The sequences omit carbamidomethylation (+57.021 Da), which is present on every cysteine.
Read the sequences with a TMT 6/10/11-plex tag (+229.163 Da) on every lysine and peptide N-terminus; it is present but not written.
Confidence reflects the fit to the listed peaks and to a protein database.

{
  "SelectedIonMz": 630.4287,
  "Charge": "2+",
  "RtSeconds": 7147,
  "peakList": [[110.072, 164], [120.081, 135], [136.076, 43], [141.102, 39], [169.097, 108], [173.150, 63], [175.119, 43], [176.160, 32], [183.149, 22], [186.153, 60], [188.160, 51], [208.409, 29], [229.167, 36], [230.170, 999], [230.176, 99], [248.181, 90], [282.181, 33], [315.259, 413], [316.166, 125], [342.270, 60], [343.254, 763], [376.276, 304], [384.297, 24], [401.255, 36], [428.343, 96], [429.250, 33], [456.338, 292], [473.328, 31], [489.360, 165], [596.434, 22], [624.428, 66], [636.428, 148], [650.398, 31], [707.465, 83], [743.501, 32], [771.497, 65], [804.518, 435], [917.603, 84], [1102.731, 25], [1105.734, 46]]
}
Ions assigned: y1 = 376.276, y2 = 489.360, y3 = 636.428, y4 = 707.465, y5 = 804.518, y6 = 917.603, b1 = 343.254, b2 = 456.338, b4 = 624.428, b5 = 771.497, a1 = 315.259, a2 = 428.343, a4 = 596.434, a5 = 743.501, int(PA-CO) = 141.102, int(PA) = 169.097, int(LPA) = 282.181, int(PAF) = 316.166, int(LPAF) = 429.250, imm. F = 120.081, intact tag = 230.170
Peptide: LLPAFLK, 0.99
Chemical formula: C57[13C]8H108N10[15N]2O12
Monoisotopic mass: 1258.8419 Da
Share of listed intensity explained: 82%
Bond coverage: 6 of 6
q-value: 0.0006
Residues the ladder does not order: none

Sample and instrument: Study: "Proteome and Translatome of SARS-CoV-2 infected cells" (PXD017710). Sample: Homo sapiens. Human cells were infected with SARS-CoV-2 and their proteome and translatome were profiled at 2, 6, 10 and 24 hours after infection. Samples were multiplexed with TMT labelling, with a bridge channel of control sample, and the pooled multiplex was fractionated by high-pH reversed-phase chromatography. Recorded for this sample: run type: fraction series; material: cells; fraction: 8. Protease: trypsin. Which instrument and fragmentation? Q Exactive HF and HCD.